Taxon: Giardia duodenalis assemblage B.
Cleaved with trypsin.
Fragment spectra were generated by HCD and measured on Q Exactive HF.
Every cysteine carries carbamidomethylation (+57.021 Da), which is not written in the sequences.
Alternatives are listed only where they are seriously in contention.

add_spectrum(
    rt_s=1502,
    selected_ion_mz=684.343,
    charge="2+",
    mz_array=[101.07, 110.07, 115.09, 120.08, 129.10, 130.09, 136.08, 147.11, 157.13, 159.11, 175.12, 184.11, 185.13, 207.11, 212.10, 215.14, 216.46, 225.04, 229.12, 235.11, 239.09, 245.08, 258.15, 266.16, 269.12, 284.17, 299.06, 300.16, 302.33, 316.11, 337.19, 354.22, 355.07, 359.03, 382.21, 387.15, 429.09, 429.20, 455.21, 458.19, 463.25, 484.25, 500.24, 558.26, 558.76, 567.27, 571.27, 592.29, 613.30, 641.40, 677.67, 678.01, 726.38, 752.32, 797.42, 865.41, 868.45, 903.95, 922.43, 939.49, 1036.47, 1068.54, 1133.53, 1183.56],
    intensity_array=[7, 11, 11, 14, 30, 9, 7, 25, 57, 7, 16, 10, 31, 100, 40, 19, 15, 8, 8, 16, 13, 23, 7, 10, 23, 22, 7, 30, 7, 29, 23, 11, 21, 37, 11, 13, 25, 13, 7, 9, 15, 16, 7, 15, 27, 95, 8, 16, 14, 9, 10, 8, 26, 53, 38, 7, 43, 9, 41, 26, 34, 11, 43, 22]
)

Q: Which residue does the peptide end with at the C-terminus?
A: Lysine, i.e. K.

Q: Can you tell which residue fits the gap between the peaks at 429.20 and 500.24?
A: The gap comes to 71.04. The residue that fits is alanine (A), residue mass 71.04.

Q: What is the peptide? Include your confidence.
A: ALDEAAALEAEHK - high, 99%

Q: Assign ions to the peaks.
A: a2 = 157.13; y8 = 868.45; y7 = 797.42; b2 = 185.13; b3 = 300.16; y1-H2O = 129.10; internal DEA = 316.11; y6 = 726.38; y9 = 939.49; y1 = 147.11; y2 = 284.17; y11 = 1183.56; y4 = 484.25; y5 = 613.30; b4 = 429.20; internal DEAA = 387.15; imm H = 110.07; y10 = 1068.54; y2-H2O = 266.16; y1-NH3 = 130.09; b6 = 571.27; b5 = 500.24
Likely co-fragmented peptide: SFPNGICESTQK/2 at m/z 684.31, with b2 = 235.11; y4 = 463.25; y5 = 592.29; y6 = 752.32; y7 = 865.41; y8 = 922.43; y9 = 1036.47; y10 = 1133.53